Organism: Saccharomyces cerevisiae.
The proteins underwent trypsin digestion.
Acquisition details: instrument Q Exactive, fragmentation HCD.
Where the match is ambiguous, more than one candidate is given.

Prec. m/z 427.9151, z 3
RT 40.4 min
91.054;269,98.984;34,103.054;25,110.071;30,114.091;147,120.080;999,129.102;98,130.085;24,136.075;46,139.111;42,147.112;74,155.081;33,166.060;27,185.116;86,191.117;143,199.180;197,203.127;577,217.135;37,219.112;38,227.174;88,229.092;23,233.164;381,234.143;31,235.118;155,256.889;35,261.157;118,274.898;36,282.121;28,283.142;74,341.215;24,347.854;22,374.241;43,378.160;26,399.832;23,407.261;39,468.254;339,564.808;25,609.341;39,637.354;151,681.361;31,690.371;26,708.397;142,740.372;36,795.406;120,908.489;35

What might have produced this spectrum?
FILLNNVPHSK
Match confidence: very strong

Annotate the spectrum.
120.080	imm. F
233.164	a2
468.254	y4
199.180	internal IL-CO
235.118	internal PH
795.406	y7
261.157	b2
129.102	y1-H2O
227.174	internal IL
147.112	y1
374.241	b3
908.489	y8
234.143	y2
681.361	y6
110.071	imm. H
341.215	internal LLN
130.085	y1-NH3
229.092	internal NN

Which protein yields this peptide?
Non-structural maintenance of chromosome element 3 (NSE3, Q05541), residues 123 to 133.